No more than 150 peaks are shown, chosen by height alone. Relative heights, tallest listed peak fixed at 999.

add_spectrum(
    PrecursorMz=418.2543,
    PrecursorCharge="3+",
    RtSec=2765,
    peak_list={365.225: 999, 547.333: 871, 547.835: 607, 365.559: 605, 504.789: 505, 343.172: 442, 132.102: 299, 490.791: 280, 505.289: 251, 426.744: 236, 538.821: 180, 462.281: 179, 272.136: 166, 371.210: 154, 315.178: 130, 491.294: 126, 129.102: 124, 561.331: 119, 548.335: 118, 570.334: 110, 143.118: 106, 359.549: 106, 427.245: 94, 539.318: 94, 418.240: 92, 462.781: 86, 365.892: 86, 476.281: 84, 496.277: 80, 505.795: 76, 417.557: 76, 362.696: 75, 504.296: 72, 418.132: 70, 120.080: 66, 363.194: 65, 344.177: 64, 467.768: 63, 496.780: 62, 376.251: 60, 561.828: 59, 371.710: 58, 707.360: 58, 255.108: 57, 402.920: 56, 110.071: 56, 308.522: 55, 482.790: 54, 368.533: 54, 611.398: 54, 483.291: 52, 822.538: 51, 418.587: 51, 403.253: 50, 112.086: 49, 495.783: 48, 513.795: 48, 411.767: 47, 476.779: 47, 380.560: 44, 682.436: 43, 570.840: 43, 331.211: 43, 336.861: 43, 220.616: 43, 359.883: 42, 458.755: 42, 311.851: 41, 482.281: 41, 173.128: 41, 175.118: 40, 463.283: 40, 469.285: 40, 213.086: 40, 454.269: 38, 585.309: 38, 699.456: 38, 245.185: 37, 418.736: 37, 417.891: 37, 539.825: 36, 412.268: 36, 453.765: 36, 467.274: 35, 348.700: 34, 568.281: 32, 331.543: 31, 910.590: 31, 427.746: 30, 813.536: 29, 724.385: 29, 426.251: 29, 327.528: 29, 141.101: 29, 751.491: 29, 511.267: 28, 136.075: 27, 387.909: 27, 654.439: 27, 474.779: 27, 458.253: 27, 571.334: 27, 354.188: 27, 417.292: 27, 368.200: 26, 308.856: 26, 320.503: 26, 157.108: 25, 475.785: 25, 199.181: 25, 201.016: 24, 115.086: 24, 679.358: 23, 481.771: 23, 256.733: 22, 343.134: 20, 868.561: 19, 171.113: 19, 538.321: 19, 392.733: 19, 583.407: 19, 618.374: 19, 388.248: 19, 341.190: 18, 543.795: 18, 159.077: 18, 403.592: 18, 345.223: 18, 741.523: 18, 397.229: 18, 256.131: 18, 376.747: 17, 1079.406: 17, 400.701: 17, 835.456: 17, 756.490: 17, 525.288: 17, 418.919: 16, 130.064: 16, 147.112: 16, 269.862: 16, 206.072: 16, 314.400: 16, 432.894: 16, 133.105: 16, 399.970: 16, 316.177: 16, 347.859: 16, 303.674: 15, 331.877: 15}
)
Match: RDAPAGRKVGLI
Conf.: 99%
Other contenders: n/a
Molecular formula: C54H97N19O15; Calculated mass: 1251.7412 Da; Mass error: -0.1 ppm; Share of listed intensity explained: 30%; Protein's organism: Homo sapiens; Measured neutral mass: 1251.741 Da
Ion assignments: 112.086 = immonium R-NH3, 132.102 = y1, 133.105 = y1 iso1, 220.616 = b4^2, 245.185 = y2, 255.108 = b2-NH3, 256.131 = b5^2, 272.136 = b2, 315.178 = a3, 343.172 = b3, 344.177 = b3 iso1, 354.188 = b7-NH3^2, 362.696 = b7^2, 363.194 = b7^2 iso1, 426.744 = b8^2, 427.245 = b8^2 iso1, 427.746 = b8^2 iso2, 467.274 = b9-H2O^2, 467.768 = b9-NH3^2, 476.281 = b9^2, 476.779 = b9^2 iso1, 495.783 = b10-H2O^2, 496.277 = b10-NH3^2, 496.780 = b10-NH3^2 iso1, 504.789 = b10^2, 505.289 = b10^2 iso1, 505.795 = b10^2 iso2, 511.267 = b5, 561.331 = b11^2, 561.828 = b11^2 iso1, 568.281 = b6, 707.360 = b7-NH3, 724.385 = b7, 813.536 = y8, 835.456 = b8-NH3, 910.590 = y9

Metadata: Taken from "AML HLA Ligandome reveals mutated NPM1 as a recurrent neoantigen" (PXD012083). Sample organism: Homo sapiens. The study profiles HLA class I and class II (HLA-DR) ligandomes of primary acute myeloid leukemia tumor samples and two AML cell lines to look for endogenous neoantigens from recurrent shared mutations such as NPM1. Thirteen patient PBMC samples were each measured three times with complementary acquisition methods on an Orbitrap Elite, and the cell lines were measured on a Fusion Lumos. Prep note: protease digestion skipped. The spectra were recorded with HCD fragmentation.